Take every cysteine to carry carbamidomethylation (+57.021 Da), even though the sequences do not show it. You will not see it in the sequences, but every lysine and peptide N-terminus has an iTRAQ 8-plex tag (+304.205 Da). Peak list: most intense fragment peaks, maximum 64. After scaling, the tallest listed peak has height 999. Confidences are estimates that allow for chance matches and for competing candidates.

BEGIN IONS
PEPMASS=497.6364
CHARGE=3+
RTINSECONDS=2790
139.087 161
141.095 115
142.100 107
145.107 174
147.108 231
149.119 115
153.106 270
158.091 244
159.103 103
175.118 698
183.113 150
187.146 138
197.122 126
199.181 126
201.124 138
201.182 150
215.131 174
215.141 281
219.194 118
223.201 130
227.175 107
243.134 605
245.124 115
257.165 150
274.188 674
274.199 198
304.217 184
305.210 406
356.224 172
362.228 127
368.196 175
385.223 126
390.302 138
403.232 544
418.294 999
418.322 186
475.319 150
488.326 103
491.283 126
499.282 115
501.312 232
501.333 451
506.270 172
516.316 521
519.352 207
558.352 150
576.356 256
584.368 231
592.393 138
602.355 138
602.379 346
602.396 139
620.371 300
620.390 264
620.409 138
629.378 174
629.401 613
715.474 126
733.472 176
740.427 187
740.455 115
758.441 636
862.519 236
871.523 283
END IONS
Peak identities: {"y1 +R": 175.118, "y2 +V": 274.188, "y3 +E": 403.232, "y4 +L": 516.316, "y5 +L": 629.401, "y6 +E": 758.441, "y7 +L": 871.523, "b1 +L": 418.294, "b2 +T": 519.352, "b3 +T": 620.390, "b4 +L": 733.472, "b5 +E": 862.519, "y1-NH3": 158.091, "y2-NH3": 257.165, "y3-H2O": 385.223, "y4-NH3": 499.282, "y6-H2O": 740.427, "b2-H2O": 501.333, "b3-H2O": 602.379, "b4-H2O": 715.474, "a1": 390.302, "a3": 592.393, "int(LL-CO)": 199.181, "int(LL)": 227.175, "int(LE)": 243.134}
Best candidate: LTTLELLEVR - high, 99%
Formula: C60[13C]7H119N16[15N]O20
Theoretical neutral mass: 1489.9022 Da
Error: -10.0 ppm
Intensity explained: 57%
Cleavages seen: 9 of 9
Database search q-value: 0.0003
Source protein: Spectrin beta chain (SPTBN1, A0ABI7VQT8)
Protein positions: 2081-2090
Organism: Felis catus
Observed mass: 1489.887 Da

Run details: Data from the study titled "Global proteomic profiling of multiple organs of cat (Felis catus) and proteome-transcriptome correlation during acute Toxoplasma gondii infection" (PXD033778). Source species: Felis catus. Experimental condition: time: 7 days post-infection. The digestion used trypsin. Source instrument: TripleTOF 5600.